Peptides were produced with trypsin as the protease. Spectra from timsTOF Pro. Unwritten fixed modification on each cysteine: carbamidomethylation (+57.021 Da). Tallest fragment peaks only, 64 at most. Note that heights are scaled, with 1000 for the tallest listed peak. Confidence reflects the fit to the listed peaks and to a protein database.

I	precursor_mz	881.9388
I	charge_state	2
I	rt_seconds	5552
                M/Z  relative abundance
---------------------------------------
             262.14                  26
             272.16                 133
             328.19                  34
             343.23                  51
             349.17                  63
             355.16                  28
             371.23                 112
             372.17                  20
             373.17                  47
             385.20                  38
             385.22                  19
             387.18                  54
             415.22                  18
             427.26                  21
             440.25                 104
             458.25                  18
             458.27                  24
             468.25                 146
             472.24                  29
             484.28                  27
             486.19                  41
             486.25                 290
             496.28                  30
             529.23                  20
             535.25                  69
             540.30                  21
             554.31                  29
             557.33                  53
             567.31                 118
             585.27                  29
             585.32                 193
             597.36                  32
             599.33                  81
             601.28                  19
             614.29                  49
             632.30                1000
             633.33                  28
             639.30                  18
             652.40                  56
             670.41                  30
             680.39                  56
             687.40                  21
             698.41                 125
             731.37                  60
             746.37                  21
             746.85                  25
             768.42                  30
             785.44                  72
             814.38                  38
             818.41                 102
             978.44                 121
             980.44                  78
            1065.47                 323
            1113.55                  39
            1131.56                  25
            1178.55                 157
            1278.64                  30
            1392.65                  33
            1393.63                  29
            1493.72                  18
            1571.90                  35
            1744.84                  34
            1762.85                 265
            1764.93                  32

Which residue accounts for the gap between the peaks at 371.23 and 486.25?
It works out to 115.02, which fits aspartate (D) (residue mass 115.03).

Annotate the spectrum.
- 262.14: y2 +DK
- 349.17: y3 +S
- 535.25: y4 +W
- 632.30: y5 +P
- 731.37: y6 +V
- 818.41: y7 +S
- 978.44: y8 +C
- 1065.47: y9 +S
- 1178.55: y10 +L
- 639.30: y11++ +V
- 1392.65: y12 +D
- 746.37: y13++ +V
- 272.16: b3 +TGL
- 371.23: b4 +V
- 486.25: b5 +D
- 585.32: b6 +V
- 698.41: b7 +L
- 785.44: b8 +S
- 1131.56: b11 +CSV
- 614.29: y5-H2O
- 468.25: b5-H2O
- 567.31: b6-H2O
- 680.39: b7-H2O
- 1113.55: b11-H2O
- 343.23: a4
- 557.33: a6
- 670.41: a7
- 328.19: LVD internal
- 385.20: GLVD internal
- 415.22: DVLS internal
- 427.26: LVDV internal

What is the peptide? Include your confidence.
TGLVDVLSCSVPWSDK (confidence 99%)

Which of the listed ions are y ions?
y2, y3, y4, y5, y6, y7, y8, y9, y10, y11, y12 and y13.

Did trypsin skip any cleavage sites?
Zero missed sites.